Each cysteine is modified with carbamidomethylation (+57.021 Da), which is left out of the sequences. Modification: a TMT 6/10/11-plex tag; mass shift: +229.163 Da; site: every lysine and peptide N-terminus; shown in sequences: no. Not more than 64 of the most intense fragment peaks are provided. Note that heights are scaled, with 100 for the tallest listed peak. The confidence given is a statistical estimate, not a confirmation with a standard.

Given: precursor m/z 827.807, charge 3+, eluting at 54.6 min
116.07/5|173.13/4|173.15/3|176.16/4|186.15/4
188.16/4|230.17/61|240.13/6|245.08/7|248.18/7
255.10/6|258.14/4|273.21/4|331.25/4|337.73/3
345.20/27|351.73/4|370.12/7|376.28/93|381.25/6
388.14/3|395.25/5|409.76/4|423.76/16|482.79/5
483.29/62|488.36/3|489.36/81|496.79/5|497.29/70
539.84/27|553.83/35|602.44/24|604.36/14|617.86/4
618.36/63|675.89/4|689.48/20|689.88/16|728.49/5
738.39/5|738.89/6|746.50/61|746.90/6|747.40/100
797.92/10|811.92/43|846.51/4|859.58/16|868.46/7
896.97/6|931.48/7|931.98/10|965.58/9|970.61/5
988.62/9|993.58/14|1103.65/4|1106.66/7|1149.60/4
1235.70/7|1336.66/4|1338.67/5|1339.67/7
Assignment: DKSGFIEE[Methyl]DELGSILK (90%)
Modified residues: methylation on E8
Calculated mass: 2480.3983 Da
Measured neutral mass: 2480.399 Da
Stretches of unproven order: none
Fragment matches:
- 230.17: tag ion
- 240.13: LGS-H2O internal
- 245.08: DE internal
- 258.14: LGS internal
- 345.20: b1
- 351.73: b2²⁺
- 370.12: EE[Methyl]D-H2O internal
- 376.28: y1
- 388.14: EE[Methyl]D internal
- 395.25: b3²⁺
- 423.76: b4²⁺
- 489.36: y2
- 497.29: b5²⁺
- 553.83: b6²⁺
- 602.44: y3
- 618.36: b7²⁺
- 689.48: y4
- 689.88: b8²⁺
- 728.49: y5-H2O
- 738.39: b9-H2O²⁺
- 738.89: b9-H2O²⁺ 13C
- 746.50: y5
- 747.40: b9²⁺
- 811.92: b10²⁺
- 846.51: b4
- 859.58: y6
- 868.46: b11²⁺
- 896.97: b12²⁺
- 931.48: b13-H2O²⁺
- 931.98: b13-H2O²⁺ 13C
- 965.58: a5
- 970.61: y7-H2O
- 988.62: y7
- 993.58: b5
- 1103.65: y8
- 1106.66: b6
- 1235.70: b7

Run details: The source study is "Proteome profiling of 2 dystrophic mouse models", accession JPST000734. Biological source: Mus musculus. Recorded for this sample: strain: C57BL/6 background; material: tibialis anterior muscle; health: mixed: healthy and Duchenne muscular dystrophy models; time: 80 weeks of age; multiplexed genotypes: wild type, mdx, mdx52 (3 mice each); fraction: IEF fraction 36. Protease used: trypsin. Instrument = Q Exactive; fragmentation = HCD.